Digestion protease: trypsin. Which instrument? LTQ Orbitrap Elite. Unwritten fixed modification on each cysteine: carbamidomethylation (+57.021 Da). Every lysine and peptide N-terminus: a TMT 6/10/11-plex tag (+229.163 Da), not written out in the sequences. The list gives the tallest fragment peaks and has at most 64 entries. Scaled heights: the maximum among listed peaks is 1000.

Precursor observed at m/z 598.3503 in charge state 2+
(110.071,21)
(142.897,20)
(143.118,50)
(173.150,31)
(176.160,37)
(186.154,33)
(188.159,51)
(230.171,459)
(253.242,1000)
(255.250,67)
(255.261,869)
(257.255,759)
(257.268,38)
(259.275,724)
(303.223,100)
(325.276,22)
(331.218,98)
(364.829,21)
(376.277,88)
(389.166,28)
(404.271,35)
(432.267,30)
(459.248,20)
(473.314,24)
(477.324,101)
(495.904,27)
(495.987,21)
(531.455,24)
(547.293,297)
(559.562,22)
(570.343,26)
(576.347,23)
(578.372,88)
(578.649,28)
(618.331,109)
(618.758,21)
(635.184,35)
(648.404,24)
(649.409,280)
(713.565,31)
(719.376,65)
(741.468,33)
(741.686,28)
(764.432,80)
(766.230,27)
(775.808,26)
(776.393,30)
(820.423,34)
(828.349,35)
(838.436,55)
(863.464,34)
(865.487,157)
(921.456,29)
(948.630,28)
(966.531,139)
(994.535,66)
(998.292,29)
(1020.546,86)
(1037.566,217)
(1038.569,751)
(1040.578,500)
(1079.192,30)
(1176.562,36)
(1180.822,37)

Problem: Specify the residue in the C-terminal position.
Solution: Lysine (K)

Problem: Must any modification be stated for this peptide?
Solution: No, nothing to report.

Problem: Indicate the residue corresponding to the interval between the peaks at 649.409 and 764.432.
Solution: Measured gap 115.023 versus residue mass 115.027: a match to aspartate (D).

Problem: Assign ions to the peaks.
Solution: [(376.277, "y1"), (477.324, "y2"), (578.372, "y3"), (649.409, "y4"), (764.432, "y5"), (865.487, "y6"), (331.218, "b1"), (432.267, "b2"), (547.293, "b3"), (618.331, "b4"), (719.376, "b5"), (820.423, "b6"), (303.223, "a1"), (404.271, "a2"), (230.171, "intact tag")]

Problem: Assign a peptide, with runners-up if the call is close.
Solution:
* TTDATTK	99%

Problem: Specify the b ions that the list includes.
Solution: b1, b2, b3, b4, b5 and b6.

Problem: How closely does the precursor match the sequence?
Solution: Referenced to the computed m/z of 598.3504, the error is -0.1 ppm.